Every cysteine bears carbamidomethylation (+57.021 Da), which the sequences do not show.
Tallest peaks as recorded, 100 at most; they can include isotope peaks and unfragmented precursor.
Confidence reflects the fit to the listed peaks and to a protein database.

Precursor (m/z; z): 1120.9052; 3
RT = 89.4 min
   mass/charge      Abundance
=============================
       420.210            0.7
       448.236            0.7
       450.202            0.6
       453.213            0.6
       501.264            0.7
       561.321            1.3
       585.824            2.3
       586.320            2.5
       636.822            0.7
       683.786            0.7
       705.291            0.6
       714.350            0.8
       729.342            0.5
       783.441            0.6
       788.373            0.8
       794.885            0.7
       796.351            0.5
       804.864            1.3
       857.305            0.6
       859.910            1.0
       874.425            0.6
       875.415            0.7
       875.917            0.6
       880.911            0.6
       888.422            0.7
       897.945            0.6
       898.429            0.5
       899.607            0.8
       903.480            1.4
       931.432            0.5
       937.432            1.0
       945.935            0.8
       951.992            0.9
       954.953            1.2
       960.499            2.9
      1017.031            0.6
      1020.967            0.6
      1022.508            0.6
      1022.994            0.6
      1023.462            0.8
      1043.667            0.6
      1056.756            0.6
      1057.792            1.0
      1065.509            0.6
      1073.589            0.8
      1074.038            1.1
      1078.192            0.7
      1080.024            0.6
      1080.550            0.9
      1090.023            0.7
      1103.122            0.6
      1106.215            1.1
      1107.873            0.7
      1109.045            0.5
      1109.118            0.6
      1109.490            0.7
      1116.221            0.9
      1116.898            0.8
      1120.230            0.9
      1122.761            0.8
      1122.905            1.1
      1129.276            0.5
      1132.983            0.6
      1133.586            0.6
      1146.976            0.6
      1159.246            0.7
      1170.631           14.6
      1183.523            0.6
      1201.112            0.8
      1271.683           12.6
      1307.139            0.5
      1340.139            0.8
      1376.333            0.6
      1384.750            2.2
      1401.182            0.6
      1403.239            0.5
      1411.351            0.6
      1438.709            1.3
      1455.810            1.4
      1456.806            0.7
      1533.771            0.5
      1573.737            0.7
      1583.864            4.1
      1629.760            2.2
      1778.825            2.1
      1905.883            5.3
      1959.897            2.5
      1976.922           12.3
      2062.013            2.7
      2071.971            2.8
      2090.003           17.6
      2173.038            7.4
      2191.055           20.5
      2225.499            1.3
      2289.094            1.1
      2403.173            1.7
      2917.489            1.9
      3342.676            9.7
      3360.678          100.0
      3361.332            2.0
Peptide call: LGQSVDNLHGYFQNGFQAITPIGDQVLEATK (0.90)
PTMs: none | Formula: C150H230N40O48 | Bond coverage: 13 of 30 | Residues the ladder does not order: L1-V5, D6-N7, L8-N14, G15-F16, D24-V26, E28-K31
Explained peaks: y_4 at 448.236, y_5 at 561.321, y_8 at 903.480, y_9 at 960.499, y_10 at 1073.589, y_11 at 1170.631, y_11^2 at 585.824, y_12 at 1271.683, y_13 at 1384.750, y_14 at 1455.810, y_15 at 1583.864, y_26^2 at 1438.709, b_7 at 714.350, b_14 at 1573.737, b_17 at 1905.883, b_18 at 1976.922, b_19 at 2090.003, b_20 at 2191.055, b_22^2 at 1201.112, y_20-17^2 at 1080.550, b_16-17^2 at 880.911, b_18-17 at 1959.897, b_19-18 at 2071.971, b_20-18 at 2173.038, a_19 at 2062.013, parent at 3360.678, y_11^2+i at 586.320, y_14+i at 1456.806

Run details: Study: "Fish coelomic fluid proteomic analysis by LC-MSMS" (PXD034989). Proteolysis was carried out with trypsin. Instrument used: timsTOF Pro.